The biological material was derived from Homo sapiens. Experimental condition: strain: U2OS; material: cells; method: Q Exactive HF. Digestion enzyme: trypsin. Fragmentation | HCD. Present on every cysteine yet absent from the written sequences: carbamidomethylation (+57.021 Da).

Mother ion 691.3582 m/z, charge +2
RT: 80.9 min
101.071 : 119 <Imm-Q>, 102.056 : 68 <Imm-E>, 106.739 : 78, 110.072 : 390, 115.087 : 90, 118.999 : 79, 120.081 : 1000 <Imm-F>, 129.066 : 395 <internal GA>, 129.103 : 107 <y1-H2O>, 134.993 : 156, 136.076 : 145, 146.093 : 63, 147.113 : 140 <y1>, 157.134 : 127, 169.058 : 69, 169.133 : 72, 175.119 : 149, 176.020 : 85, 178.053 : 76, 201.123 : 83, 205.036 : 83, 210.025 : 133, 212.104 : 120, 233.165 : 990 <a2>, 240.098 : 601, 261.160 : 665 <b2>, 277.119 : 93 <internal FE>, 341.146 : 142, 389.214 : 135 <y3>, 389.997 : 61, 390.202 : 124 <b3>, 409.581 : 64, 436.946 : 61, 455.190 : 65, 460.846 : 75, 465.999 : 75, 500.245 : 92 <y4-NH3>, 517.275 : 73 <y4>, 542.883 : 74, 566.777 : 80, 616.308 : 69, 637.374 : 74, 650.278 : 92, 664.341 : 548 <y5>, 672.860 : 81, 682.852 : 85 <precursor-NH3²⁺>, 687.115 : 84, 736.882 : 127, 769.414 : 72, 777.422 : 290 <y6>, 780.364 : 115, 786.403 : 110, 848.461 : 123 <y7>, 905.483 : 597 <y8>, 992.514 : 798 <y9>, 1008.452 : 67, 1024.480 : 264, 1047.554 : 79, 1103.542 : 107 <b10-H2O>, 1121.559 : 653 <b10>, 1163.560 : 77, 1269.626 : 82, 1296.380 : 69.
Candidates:
* LFESGAIFQQNK - near certain, 99%
PTMs: none
Molecular formula: C63H96N16O19
Monoisotopic mass: 1380.7038 Da
Share of listed intensity explained: 60%
Bond coverage: 10 of 11
Observed mass: 1380.702 Da
Residues whose order the peaks leave open: L1-F2